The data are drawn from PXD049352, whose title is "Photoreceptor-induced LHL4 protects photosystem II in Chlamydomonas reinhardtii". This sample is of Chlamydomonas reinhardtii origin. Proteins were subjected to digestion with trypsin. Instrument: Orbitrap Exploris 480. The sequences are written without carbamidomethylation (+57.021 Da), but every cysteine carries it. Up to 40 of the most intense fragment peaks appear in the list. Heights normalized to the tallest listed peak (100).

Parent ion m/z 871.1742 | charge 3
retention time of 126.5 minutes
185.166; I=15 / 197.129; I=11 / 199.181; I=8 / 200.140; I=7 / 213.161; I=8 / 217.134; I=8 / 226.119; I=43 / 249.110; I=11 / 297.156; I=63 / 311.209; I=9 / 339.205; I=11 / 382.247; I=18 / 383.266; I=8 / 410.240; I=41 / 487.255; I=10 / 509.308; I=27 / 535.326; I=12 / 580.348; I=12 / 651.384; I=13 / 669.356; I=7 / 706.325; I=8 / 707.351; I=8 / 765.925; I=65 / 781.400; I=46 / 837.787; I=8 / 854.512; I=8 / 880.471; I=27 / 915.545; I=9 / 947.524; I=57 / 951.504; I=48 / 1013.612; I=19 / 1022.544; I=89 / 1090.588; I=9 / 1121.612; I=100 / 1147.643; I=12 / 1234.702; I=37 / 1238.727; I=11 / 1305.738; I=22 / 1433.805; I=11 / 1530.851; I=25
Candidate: LLGVLLM(+31.99)AAVPAGLITVPFIESINK (prob. 0.35)
Measured neutral mass: 2610.501 Da
Matched peaks: y8 at 947.524, y10 at 1147.643, b4 at 383.266, b10 at 1013.612, b13 at 1238.727, a2 at 199.181